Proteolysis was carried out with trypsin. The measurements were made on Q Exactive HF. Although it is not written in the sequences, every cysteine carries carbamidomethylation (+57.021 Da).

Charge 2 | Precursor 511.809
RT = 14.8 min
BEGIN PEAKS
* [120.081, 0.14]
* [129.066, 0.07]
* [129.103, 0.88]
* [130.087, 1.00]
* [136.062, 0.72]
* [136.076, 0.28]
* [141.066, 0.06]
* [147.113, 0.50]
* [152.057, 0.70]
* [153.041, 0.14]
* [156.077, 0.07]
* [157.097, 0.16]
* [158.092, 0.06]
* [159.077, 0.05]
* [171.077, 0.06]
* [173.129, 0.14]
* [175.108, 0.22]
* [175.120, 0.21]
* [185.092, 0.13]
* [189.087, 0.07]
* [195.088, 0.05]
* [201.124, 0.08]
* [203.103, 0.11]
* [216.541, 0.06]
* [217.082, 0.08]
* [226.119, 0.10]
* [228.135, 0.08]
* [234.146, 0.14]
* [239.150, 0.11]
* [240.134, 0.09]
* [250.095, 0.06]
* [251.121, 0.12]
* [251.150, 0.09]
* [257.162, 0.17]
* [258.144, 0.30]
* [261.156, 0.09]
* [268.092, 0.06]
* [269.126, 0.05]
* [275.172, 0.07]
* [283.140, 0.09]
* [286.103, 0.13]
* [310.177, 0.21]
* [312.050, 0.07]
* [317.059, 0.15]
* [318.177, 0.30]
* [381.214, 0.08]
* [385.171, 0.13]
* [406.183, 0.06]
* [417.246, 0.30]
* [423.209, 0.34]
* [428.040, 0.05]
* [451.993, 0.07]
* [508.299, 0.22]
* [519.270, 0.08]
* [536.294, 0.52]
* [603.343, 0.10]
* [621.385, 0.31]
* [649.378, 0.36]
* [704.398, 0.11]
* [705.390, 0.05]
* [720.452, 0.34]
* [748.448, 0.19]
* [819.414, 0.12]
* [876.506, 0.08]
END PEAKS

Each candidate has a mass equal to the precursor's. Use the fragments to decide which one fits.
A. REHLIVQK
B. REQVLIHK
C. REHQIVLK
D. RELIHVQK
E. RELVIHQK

A, i.e. REHLIVQK. b and y ion matches: 7 for A, 2 for B, 3 for C, 5 for D and 4 for E.

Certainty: very strong
Peak labels: y(1) 147.113, y(2) 275.172, b(3) 423.209, b(4) 536.294, b(5) 649.378, b(6) 748.448, b(7) 876.506, y(1)-18 129.103, y(1)-17 130.087, y(2)-18 257.162, y(2)-17 258.144, b(2)-17 269.126, b(3)-17 406.183, b(4)-17 519.270, a(4) 508.299, a(5) 621.385, a(6) 720.452